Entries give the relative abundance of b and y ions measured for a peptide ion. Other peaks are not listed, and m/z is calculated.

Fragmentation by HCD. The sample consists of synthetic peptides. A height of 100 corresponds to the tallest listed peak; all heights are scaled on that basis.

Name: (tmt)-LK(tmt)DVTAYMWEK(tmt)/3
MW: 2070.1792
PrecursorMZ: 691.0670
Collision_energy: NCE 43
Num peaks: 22
343.254 17 b1
350.760 3 b2(2+)
376.276 46 y1
408.273 100 b3(2+)
457.807 18 b4(2+)
505.318 28 y2
508.331 40 b5(2+)
543.850 37 b6(2+)
625.381 16 b7(2+)
691.398 33 y3
700.512 2 b2
815.539 13 b3
822.438 10 y4
864.973 1 y10(2+)
914.608 4 b4
985.501 4 y5
1015.655 5 b5
1056.539 2 y6
1086.692 5 b6
1157.586 2 y7
1249.756 3 b7
1256.655 2 y8

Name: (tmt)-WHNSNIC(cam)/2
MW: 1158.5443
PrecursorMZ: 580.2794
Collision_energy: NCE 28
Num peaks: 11
179.048 33 y1
292.133 16 y2
377.695 27 b4(2+)
416.250 4 b1
434.717 100 b5(2+)
491.259 35 b6(2+)
553.308 15 b2
667.351 9 b3
754.383 8 b4
868.426 28 b5
981.510 9 b6

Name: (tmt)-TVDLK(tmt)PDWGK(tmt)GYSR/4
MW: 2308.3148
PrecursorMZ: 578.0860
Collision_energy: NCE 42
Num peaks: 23
175.119 9 y1
262.151 7 y2
331.218 19 b1
420.250 2 y5(2+)
430.286 10 b2
448.761 4 y6(2+)
508.331 42 b5(2+)
541.801 100 y7(2+)
545.313 70 b3
551.316 2 y10(3+)
589.010 25 y11(3+)
599.314 3 y8(2+)
614.371 52 b7(2+)
627.353 4 y12(3+)
647.841 23 y9(2+)
658.397 10 b4
660.375 2 y13(3+)
712.408 9 b13(3+)
735.922 4 b9(2+)
896.515 4 y6
1082.594 7 y7
1197.621 1 y8
1294.674 9 y9

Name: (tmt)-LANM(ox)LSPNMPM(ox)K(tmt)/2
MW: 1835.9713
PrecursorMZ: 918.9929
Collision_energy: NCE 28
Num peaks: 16
343.254 55 b1
376.276 45 y1
414.291 47 b2
481.754 3 y6(2+)
528.334 35 b3
620.364 100 y3
675.370 26 b4
751.404 15 y4
788.454 47 b5
875.486 91 b6
962.500 80 y6
1049.532 37 y7
1086.582 13 b8
1162.616 11 y8
1217.622 29 b9
1494.732 5 y11

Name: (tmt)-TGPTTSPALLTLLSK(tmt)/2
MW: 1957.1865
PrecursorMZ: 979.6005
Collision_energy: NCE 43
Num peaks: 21
331.218 59 b1
376.276 100 y1
388.239 51 b2
463.308 70 y2
485.292 6 b3
576.392 41 y3
586.340 28 b4
687.387 42 b5
689.476 22 y4
774.419 49 b6
790.524 25 y5
871.472 4 b7
903.608 16 y6
942.509 39 b8
1016.692 5 y7
1055.593 28 b9
1168.677 11 b10
1184.782 13 y9
1269.725 7 b11
1271.814 3 y10
1382.809 3 b12

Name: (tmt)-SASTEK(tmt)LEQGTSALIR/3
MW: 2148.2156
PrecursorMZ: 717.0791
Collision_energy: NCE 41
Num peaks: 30
175.119 99 y1
288.203 10 y2
317.202 33 b1
388.239 20 b2
401.287 5 y3
472.324 10 y4
475.271 19 b3
531.813 44 b6(2+)
559.356 9 y5
576.319 12 b4
588.355 28 b7(2+)
652.877 44 b8(2+)
660.404 5 y6
705.362 25 b5
716.906 25 b9(2+)
717.425 100 y7
722.938 9 y11(2+)
745.417 18 b10(2+)
795.941 15 b11(2+)
837.983 4 y13(2+)
839.457 35 b12(2+)
845.484 34 y8
874.975 15 b13(2+)
881.499 7 y14(2+)
917.018 7 y15(2+)
931.517 7 b14(2+)
974.527 33 y9
988.059 16 b15(2+)
1087.611 20 y10
1677.906 2 b12